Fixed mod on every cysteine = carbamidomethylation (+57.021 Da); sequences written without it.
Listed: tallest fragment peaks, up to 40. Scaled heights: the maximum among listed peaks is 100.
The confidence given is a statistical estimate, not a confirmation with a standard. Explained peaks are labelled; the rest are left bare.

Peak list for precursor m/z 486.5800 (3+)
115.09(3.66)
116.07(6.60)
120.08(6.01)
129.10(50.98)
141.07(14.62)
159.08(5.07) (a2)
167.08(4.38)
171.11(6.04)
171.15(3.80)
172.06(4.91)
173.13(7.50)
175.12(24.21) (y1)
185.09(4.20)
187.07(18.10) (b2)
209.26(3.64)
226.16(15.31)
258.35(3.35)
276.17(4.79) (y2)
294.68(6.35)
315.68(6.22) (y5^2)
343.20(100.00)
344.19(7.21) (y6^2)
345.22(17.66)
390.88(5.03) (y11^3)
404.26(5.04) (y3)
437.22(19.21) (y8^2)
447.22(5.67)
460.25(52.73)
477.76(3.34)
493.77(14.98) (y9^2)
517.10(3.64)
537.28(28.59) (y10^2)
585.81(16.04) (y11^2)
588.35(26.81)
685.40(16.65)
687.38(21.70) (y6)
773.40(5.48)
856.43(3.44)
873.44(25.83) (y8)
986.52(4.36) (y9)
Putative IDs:
1. ADTPSLGEGPEKTR - 99%
Modified residues: none
Formula: C60H100N18O24
Monoisotopic mass: 1456.7158 Da
Backbone bonds with an ion: 10 of 13
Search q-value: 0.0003
Source protein: Syntaxin-binding protein 2 (STXBP2, Q15833)
Position in protein: 214-227
Organism: Homo sapiens
Residues the ladder does not order: A1-D2, G7-E8, P10-E11

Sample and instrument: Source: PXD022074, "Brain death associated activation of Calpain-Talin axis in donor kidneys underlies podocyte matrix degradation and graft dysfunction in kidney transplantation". The biological source of the sample is Homo sapiens. Sample conditions: run type: fraction series; material: kidney cortex biopsy, pooled; fraction: gel slice 11. Enzymatic digestion was performed using trypsin. The instrument was Q Exactive HF.